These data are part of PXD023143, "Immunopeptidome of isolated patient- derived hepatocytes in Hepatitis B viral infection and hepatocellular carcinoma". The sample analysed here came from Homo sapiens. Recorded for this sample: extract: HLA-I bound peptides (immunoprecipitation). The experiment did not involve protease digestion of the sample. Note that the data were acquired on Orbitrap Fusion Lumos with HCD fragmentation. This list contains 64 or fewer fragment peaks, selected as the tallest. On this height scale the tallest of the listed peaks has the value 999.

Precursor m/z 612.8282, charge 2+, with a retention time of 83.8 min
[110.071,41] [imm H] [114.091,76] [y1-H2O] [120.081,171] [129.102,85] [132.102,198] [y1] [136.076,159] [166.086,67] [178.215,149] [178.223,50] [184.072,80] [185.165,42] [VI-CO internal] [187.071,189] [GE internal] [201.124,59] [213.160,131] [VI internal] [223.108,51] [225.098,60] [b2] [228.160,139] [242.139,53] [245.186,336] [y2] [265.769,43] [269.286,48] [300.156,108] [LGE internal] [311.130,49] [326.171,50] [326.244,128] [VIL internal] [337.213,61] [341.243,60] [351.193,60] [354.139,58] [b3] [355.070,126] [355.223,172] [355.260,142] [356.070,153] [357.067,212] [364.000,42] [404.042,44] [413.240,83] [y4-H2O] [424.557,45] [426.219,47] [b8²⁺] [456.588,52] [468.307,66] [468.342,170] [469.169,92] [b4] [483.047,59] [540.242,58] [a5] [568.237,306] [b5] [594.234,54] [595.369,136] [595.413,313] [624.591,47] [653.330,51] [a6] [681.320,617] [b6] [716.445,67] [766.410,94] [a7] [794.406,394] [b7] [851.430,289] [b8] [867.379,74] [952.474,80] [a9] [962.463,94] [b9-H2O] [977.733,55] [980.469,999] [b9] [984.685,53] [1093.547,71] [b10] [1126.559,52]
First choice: SHEDVILGELL, 0.99
Mods: none
Elemental formula: C54H89N13O19
Calculated monoisotopic mass: 1223.6398 Da
Error: +1.7 ppm
Explained intensity: 57%
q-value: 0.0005
Protein: Tyrosine-protein kinase Fer (FER, P16591)
Protein positions: 559-569